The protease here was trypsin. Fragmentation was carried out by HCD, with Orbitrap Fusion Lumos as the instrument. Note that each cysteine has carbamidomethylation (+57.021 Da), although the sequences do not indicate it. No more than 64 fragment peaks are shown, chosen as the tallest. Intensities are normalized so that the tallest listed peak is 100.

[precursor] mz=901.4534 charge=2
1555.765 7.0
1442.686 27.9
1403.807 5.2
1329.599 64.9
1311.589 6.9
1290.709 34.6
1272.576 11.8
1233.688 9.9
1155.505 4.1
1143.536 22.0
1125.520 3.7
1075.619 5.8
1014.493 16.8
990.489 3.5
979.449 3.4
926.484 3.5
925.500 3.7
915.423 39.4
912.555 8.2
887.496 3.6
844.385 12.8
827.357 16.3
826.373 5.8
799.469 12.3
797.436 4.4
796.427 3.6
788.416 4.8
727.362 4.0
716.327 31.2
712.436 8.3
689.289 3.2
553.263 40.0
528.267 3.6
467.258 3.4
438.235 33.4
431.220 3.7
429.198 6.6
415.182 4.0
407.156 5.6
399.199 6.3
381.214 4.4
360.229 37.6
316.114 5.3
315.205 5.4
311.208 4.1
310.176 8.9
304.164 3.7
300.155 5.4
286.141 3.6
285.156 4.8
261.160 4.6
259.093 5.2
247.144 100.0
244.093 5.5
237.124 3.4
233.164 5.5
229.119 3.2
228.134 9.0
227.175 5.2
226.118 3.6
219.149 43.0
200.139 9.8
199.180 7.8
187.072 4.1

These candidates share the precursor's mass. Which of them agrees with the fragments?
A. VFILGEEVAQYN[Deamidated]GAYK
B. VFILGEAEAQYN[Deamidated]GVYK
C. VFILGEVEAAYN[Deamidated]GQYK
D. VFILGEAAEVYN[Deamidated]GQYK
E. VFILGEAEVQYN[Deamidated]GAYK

A, peptide VFILGEEVAQYN[Deamidated]GAYK. b and y ions with a match: 17 for A, 8 for B, 12 for C, 9 for D and 13 for E.

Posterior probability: 99%
Matched peaks:
187.07: internal-GE
199.18: internal-IL-CO
219.15: a2
227.18: internal-IL
229.12: internal-EV
233.16: internal-FI-CO
244.09: internal-N[Deamidated]GA
247.14: b2
259.09: internal-EE
261.16: internal-FI
300.16: internal-LGE
310.18: y2
316.11: internal-GEE
360.23: b3
381.21: y3
407.16: internal-QYN[Deamidated]
415.18: internal-GEEV
429.20: internal-LGEE
438.24: y4
553.26: y5
716.33: y6
788.42: b7
827.36: y7-NH3
844.39: y7
887.50: b8
915.42: y8
1014.49: y9
1125.52: y10-H2O
1143.54: y10
1272.58: y11
1311.59: y12-H2O
1329.60: y12
1442.69: y13
1555.77: y14